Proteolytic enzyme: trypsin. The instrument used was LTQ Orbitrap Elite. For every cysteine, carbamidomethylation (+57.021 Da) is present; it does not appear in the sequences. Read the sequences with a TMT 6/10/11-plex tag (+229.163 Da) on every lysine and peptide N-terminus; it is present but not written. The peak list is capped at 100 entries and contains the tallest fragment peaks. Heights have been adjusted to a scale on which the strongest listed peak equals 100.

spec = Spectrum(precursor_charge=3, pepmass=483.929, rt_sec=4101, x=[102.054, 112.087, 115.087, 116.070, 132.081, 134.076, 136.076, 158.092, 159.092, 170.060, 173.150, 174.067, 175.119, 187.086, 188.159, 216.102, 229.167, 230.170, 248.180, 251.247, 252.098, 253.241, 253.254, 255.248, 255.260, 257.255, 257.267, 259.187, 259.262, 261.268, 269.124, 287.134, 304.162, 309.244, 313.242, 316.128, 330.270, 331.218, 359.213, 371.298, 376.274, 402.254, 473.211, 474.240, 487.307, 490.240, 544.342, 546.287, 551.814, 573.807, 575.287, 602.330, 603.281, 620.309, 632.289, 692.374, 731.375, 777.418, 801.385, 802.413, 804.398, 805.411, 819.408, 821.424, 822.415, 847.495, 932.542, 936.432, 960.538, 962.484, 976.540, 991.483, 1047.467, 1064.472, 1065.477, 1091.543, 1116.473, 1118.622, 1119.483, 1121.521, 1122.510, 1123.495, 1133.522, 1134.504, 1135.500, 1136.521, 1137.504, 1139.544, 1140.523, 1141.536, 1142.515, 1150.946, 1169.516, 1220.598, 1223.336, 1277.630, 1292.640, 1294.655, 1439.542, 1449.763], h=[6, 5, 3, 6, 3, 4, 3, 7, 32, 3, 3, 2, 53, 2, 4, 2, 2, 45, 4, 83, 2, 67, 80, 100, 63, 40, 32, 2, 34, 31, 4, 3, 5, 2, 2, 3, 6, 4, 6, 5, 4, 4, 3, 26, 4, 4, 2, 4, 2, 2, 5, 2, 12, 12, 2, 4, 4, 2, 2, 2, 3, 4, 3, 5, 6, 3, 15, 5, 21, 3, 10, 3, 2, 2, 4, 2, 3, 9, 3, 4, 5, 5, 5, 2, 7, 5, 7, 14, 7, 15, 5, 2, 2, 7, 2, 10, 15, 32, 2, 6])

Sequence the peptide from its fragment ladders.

The precursor ion at m/z 483.929 carries charge 3+, so its neutral mass is 1448.765 Da.

Stepping through the y ions from the C-terminus, beginning from water plus a proton (19.018):
y1 175.119: +156.101 = R
y2 304.162: +129.043 = E
y3 490.240: +186.078 = W
y4 847.495: +357.255 = K(+229.16)
y5 976.540: +129.045 = E
From the final y ion to the whole peptide (MH+): 473.23 = a gap that could be D + E, or M(+15.99) + P, after taking off the terminal +229.16

Here is the b series, read from the N-terminus and starting from a proton (1.007):
b1 359.213: +358.206 = E with the terminal +229.16
b2 474.240: +115.027 = D
b3 603.281: +129.041 = E
b4 960.538: +357.257 = K(+229.16)
MH+ - H2O - last b ion: 471.22 = residues not identified by this step

For the matched peptide, EDEKWER, the calculated mass is 1448.767 Da.

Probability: 0.99
Peak labels: {"immonium E": 102.054, "immonium R-NH3": 112.087, "y1-NH3": 158.092, "immonium W": 159.092, "y1": 175.119, "intact tag": 230.170, "y2-NH3": 287.134, "y2": 304.162, "a1": 331.218, "b1": 359.213, "y3-NH3": 473.211, "b2": 474.240, "y3": 490.240, "y6++": 546.287, "a3": 575.287, "b3": 603.281, "y4": 847.495, "a4": 932.542, "b4": 960.538, "y5": 976.540, "precursor": 1449.763}